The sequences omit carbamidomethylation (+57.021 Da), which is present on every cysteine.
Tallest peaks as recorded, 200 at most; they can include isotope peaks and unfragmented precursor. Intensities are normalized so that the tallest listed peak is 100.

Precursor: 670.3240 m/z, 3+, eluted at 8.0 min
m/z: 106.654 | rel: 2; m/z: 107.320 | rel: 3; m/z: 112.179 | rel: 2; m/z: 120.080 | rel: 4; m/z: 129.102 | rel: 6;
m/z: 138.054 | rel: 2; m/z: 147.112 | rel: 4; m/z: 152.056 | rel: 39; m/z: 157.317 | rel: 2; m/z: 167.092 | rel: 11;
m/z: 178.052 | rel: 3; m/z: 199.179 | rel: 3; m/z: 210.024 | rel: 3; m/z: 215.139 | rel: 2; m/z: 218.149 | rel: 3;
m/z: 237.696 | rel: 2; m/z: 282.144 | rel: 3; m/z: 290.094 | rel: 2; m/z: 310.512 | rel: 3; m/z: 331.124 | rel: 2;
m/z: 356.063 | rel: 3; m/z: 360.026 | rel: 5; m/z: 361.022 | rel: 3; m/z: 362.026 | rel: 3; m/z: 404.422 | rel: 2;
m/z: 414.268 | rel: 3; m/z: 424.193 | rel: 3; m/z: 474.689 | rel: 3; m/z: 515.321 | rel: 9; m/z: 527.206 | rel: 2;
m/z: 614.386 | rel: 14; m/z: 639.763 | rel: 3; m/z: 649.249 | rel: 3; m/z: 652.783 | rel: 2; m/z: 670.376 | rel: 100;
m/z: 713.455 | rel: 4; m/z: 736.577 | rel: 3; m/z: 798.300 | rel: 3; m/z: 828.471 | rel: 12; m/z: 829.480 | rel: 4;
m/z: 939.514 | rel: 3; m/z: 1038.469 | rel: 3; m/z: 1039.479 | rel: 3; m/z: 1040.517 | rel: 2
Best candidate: QGHTPENSDSQDVVTGPIK
Match confidence: 0.90
Molecular formula: C83H133N25O33
Monoisotopic mass: 2007.9498 Da
Precursor error: +0.2 ppm
Share of listed intensity explained: 24%
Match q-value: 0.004
Protein match: Poly [ADP-ribose] polymerase (DDB_G0289141, Q54HY5)
Protein positions: 1133-1151
Precursor neutral mass: 2007.950 Da
Residues whose order the peaks leave open: Q1-T4, P5-S10, G16-I18
Labelled peaks:
* 147.112 = y1
* 414.268 = y4
* 515.321 = y5
* 614.386 = y6
* 713.455 = y7
* 828.471 = y8
* 424.193 = b4
* 527.206 = b10++
* 129.102 = y1-H2O
* 939.514 = y9-NH3
* 474.689 = b9-H2O++
* 639.763 = b12-H2O++
* 331.124 = internal ENS
* 829.480 = y8 13C

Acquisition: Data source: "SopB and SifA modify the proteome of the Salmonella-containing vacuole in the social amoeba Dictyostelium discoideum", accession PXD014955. The study's record names Dictyostelium discoideum and Salmonella enterica subsp. enterica serovar Typhimurium str. 14028S. The study asks how the Salmonella Typhimurium effectors SopB and SifA remodel the Salmonella-containing vacuole in the amoeba Dictyostelium discoideum. Fractions enriched in the vacuoles were isolated from amoebae infected with wild-type, sopB or sifA bacteria and analysed by gel-fractionated shotgun proteomics. The peptides come from proteins digested with trypsin. Spectra from Q Exactive, fragmentation method HCD.